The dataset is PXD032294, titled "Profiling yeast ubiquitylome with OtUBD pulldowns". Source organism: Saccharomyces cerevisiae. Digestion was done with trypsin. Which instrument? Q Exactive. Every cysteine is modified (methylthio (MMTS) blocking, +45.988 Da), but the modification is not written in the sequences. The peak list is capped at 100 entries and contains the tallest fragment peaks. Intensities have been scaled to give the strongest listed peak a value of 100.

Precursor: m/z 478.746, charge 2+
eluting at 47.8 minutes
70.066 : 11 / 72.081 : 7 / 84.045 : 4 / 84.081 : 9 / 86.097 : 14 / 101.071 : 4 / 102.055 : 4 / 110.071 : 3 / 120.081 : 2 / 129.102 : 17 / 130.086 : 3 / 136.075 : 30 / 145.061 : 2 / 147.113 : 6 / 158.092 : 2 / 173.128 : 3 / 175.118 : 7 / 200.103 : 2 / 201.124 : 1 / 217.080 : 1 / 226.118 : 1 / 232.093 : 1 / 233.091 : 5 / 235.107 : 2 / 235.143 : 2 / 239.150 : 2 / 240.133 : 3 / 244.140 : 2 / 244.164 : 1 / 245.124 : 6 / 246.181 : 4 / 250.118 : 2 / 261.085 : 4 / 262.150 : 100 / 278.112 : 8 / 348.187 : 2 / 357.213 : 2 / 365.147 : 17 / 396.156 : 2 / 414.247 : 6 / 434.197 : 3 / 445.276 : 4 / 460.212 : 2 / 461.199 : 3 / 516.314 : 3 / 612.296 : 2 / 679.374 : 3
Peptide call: YNYAAQKV
Match confidence: secure, 99%
PTMs: none
Monoisotopic mass: 955.4763 Da
Backbone bonds with an ion: 4 of 7
From protein: NADPH-dependent alpha-keto amide reductase (YDL124W, Q07551)
Residues: 305-312
Order not fixed by the main ion series: Y1-N2, A5-Q6, K7-V8
Peak labels: [(72.081, "imm(V)"), (84.045, "imm(Q-NH3)"), (84.081, "imm(K-NH3)"), (101.071, "imm(Q)"), (136.075, "imm(Y)"), (246.181, "y2"), (250.118, "a2"), (261.085, "b2-NH3"), (278.112, "b2"), (357.213, "y3-NH3"), (445.276, "y4"), (516.314, "y5"), (679.374, "y6")]